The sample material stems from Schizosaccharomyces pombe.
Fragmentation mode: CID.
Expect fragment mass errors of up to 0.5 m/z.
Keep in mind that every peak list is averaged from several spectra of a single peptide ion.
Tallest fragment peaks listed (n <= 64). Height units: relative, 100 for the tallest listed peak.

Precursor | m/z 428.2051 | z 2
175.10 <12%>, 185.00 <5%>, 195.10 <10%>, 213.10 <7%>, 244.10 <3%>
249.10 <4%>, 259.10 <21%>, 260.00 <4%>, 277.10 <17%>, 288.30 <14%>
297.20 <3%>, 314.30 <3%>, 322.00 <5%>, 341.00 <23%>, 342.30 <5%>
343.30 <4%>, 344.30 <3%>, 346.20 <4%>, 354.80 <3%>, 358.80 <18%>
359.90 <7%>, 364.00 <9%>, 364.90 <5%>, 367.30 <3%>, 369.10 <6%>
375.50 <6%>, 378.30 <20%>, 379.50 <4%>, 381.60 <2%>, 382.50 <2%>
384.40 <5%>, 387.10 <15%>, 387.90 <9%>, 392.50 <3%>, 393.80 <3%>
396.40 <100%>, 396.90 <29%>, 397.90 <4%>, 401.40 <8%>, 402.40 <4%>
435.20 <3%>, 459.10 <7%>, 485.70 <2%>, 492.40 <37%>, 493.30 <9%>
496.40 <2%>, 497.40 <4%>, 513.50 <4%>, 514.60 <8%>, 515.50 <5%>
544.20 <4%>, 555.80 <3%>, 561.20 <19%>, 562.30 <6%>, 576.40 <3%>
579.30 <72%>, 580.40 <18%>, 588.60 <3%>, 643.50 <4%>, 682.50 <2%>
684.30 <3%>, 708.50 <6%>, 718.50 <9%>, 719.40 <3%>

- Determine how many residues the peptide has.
  Residues: 7.

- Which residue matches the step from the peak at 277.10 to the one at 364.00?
  Observed 86.90, residue mass 87.03, matched to serine (S).

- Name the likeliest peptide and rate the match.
  M[Oxidation]ESGFLR [near certain, 99%]

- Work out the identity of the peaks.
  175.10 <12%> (y(1)), 185.00 <5%> (unassigned), 195.10 <10%> (unassigned), 213.10 <7%> (unassigned), 244.10 <3%> (unassigned)
249.10 <4%> (a(2)), 259.10 <21%> (b(2)-H2O), 260.00 <4%> (unassigned), 277.10 <17%> (b(2)), 288.30 <14%> (y(2))
297.20 <3%> (unassigned), 314.30 <3%> (unassigned), 322.00 <5%> (unassigned), 341.00 <23%> (unassigned), 342.30 <5%> (unassigned)
343.30 <4%> (unassigned), 344.30 <3%> (unassigned), 346.20 <4%> (unassigned), 354.80 <3%> (unassigned), 358.80 <18%> (unassigned)
359.90 <7%> (unassigned), 364.00 <9%> (b(3)), 364.90 <5%> (unassigned), 367.30 <3%> (unassigned), 369.10 <6%> (unassigned)
375.50 <6%> (unassigned), 378.30 <20%> (unassigned), 379.50 <4%> (unassigned), 381.60 <2%> (unassigned), 382.50 <2%> (unassigned)
384.40 <5%> (unassigned), 387.10 <15%> (unassigned), 387.90 <9%> (unassigned), 392.50 <3%> (unassigned), 393.80 <3%> (unassigned)
396.40 <100%> (unassigned), 396.90 <29%> (unassigned), 397.90 <4%> (unassigned), 401.40 <8%> (unassigned), 402.40 <4%> (unassigned)
435.20 <3%> (y(3)), 459.10 <7%> (unassigned), 485.70 <2%> (unassigned), 492.40 <37%> (y(4)), 493.30 <9%> (y(4) isotope)
496.40 <2%> (unassigned), 497.40 <4%> (unassigned), 513.50 <4%> (unassigned), 514.60 <8%> (unassigned), 515.50 <5%> (unassigned)
544.20 <4%> (unassigned), 555.80 <3%> (unassigned), 561.20 <19%> (unassigned), 562.30 <6%> (unassigned), 576.40 <3%> (unassigned)
579.30 <72%> (y(5)), 580.40 <18%> (y(5) isotope), 588.60 <3%> (unassigned), 643.50 <4%> (unassigned), 682.50 <2%> (unassigned)
684.30 <3%> (unassigned), 708.50 <6%> (y(6)), 718.50 <9%> (unassigned), 719.40 <3%> (unassigned)

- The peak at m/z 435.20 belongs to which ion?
  mz=435.20; ion=y(3); description=the last 3 residues (FLR), charge 1+